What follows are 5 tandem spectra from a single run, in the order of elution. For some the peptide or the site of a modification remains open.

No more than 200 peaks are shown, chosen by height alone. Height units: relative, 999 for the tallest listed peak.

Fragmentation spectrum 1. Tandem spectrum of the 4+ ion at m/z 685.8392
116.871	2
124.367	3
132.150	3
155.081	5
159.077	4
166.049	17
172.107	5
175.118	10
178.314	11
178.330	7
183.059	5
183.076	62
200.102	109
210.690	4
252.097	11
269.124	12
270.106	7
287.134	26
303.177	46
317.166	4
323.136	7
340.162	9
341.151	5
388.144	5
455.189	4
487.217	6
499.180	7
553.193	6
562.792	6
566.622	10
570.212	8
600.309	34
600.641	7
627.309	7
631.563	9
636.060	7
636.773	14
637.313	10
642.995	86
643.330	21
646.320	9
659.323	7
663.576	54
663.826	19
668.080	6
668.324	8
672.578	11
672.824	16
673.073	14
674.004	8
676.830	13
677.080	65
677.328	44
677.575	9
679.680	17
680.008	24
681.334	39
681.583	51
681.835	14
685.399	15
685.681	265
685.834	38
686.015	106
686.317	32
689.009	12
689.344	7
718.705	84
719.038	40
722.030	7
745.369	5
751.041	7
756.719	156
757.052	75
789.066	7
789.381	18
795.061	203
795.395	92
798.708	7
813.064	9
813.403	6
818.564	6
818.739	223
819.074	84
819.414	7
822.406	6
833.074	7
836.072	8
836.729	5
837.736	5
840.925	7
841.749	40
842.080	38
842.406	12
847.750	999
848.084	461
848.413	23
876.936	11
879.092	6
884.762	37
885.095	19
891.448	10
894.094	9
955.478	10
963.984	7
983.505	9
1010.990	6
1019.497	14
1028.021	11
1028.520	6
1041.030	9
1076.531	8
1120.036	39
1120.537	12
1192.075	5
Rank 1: AQSADNVQQTTSSAARPSPRPSAEQR, highly likely, 90%
Mods: none; Measured neutral mass: 2739.328 Da
Explained peaks:
  175.118 y1
  303.177 y2
  562.792 y10(2+)
  566.622 y16(3+)
  600.309 y17(3+)
  963.984 y18(2+)
  642.995 y18(3+)
  1028.021 y19(2+)
  718.705 y20(3+)
  756.719 y21(3+)
  795.061 y22(3+)
  818.739 y23(3+)
  847.750 y24(3+)
  636.060 y24(4+)
  668.080 y25(4+)
  200.102 b2
  287.134 b3
  840.925 y16-NH3(2+)
  891.448 y17-NH3(2+)
  955.478 y18-NH3(2+)
  1019.497 y19-NH3(2+)
  183.076 b2-NH3
  269.124 b3-H2O
  270.106 b3-NH3
  340.162 b4-H2O
  455.189 b5-H2O
  570.212 b6-NH3
  172.107 a2
  681.334 p-H2O(4+)
  681.583 p-NH3(4+)
  685.834 p(4+)
  159.077 int SA
  388.144 int SADN
  600.641 y17(3+) isotope
  643.330 y18(3+) isotope
  681.835 p-NH3(4+) isotope
  719.038 y20(3+) isotope
  757.052 y21(3+) isotope
  795.395 y22(3+) isotope
  819.074 y23(3+) isotope
  819.414 y23(3+) 2nd isotope
  848.084 y24(3+) isotope
  848.413 y24(3+) 2nd isotope
  1028.520 y19(2+) isotope

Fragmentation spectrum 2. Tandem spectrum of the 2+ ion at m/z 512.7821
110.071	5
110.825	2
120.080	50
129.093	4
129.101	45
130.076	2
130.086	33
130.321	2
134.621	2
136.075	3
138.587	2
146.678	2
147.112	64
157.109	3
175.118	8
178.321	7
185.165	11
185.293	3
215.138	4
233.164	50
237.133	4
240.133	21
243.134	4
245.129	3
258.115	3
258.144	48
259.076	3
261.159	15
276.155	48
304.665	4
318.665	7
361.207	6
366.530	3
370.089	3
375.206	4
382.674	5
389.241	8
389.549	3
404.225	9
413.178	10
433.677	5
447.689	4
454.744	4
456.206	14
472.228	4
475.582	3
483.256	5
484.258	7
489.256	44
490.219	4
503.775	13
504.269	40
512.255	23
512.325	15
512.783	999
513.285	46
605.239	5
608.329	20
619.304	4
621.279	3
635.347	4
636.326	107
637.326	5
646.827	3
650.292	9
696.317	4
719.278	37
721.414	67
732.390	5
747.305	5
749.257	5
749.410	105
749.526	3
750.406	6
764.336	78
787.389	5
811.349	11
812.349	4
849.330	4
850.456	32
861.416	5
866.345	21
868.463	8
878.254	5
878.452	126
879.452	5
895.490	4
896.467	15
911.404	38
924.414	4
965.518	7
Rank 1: RFGQFIEK, more likely than not, 65%
Measured neutral mass: 1023.550 Da
Explained peaks:
  147.112 y1
  276.155 y2
  389.241 y3
  868.463 y7
  489.256 b4
  245.129 b4(2+)
  636.326 b5
  318.665 b5(2+)
  749.410 b6
  375.206 b6(2+)
  878.452 b7
  129.101 y1-H2O
  130.086 y1-NH3
  258.144 y2-H2O
  850.456 y7-H2O
  472.228 b4-NH3
  619.304 b5-NH3
  732.390 b6-NH3
  861.416 b7-NH3
  608.329 a5
  721.414 a6
  503.775 p-H2O(2+)
  504.269 p-NH3(2+)
  512.783 p(2+)
  215.138 int IE-CO
  233.164 int FI-CO
  243.134 int IE
  261.159 int FI
  120.080 immonium F
  513.285 p(2+) isotope
  637.326 b5 isotope
  750.406 b6 isotope
  879.452 b7 isotope

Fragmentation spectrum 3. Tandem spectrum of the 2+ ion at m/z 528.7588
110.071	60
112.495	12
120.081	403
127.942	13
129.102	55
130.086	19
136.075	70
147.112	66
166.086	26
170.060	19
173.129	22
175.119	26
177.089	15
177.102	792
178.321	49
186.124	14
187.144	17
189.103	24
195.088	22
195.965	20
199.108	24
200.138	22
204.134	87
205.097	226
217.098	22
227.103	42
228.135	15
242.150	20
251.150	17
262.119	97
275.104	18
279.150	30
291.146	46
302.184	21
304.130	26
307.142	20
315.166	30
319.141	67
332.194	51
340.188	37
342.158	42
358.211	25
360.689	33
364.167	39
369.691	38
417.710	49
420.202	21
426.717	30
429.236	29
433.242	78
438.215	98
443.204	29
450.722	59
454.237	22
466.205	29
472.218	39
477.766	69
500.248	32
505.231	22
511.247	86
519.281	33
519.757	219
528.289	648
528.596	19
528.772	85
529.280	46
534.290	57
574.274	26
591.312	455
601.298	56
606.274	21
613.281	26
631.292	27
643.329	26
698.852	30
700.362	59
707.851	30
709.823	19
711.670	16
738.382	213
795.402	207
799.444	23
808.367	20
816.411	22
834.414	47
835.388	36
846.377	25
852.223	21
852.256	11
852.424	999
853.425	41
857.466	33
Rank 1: GFNGFSTAQK, about even, 45% or GFNFGSTAQK, less likely, 10%
The peaks leave doubt about the order of one residue pair.
Measured neutral mass: 1055.503 Da
Explained peaks, taking the likeliest candidate:
  147.112 y1
  534.290 y5
  738.382 y7
  369.691 y7(2+)
  852.424 y8
  426.717 y8(2+)
  500.248 y9(2+)
  205.097 b2
  319.141 b3
  129.102 y1-H2O
  130.086 y1-NH3
  360.689 y7-H2O(2+)
  834.414 y8-H2O
  835.388 y8-NH3
  417.710 y8-H2O(2+)
  177.102 a2
  291.146 a3
  519.757 p-H2O(2+)
  262.119 int FN
  120.081 immonium F
  853.425 y8 isotope

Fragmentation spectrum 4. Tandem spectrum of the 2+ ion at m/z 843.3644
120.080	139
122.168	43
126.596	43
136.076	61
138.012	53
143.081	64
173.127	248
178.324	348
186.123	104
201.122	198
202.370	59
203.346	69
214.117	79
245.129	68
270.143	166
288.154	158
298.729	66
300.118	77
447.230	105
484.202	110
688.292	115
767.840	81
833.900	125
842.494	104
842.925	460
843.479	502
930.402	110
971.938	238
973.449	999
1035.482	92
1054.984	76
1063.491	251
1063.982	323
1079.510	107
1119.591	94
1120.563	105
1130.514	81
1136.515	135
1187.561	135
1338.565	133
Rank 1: EAFDSYPEWNGGWK, highly likely, 90%
Mods: none; From protein: BY PROTMAP: gi|472581146|gb|EMS18895.1| MFS transporter, monocarboxylic acid transporter [Rhodosporidium toruloides NP11] gi|647402791|emb|CDR48992.1| RHTO0S22e00804g1_1 [Rhodosporidium toruloides] (FGENESH: predicted gene_15.179, A0A0K3CQQ4); Organism: Rhodotorula toruloides; Measured neutral mass: 1684.714 Da
Explained peaks:
  447.230 y4
  973.449 y8
  1136.515 y9
  1338.565 y11
  120.080 immonium F
  136.076 immonium Y

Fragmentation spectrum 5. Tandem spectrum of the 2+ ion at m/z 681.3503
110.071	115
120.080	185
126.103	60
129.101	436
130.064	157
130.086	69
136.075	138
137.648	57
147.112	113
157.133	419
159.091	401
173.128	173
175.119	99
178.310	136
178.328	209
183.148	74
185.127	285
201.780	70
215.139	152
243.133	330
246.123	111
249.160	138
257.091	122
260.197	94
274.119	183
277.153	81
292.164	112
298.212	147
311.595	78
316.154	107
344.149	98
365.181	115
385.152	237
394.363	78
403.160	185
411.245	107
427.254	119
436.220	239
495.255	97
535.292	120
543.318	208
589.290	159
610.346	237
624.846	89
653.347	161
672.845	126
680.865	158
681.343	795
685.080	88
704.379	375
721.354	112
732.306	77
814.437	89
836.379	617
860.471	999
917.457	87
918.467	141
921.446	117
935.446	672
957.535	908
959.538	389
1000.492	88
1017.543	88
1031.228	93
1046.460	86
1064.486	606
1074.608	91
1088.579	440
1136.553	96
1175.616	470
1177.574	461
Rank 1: WSEVGVSLDELK, almost certain, 98%
Mods: none; Measured neutral mass: 1360.686 Da
Explained peaks:
  147.112 y1
  260.197 y2
  704.379 y6
  860.471 y8
  959.538 y9
  1088.579 y10
  1175.616 y11
  274.119 b2
  403.160 b3
  129.101 y1-H2O
  130.086 y1-NH3
  385.152 b3-H2O
  246.123 a2
  159.091 immonium W

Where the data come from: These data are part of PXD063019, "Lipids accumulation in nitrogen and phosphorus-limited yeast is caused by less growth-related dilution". Species in the dataset: Yarrowia lipolytica and Rhodotorula toruloides. Experimental condition: strain: IFO0880; material: cells; method: label-free data-dependent acquisition, Orbitrap Fusion Lumos. Digest: trypsin. Fragmented using HCD.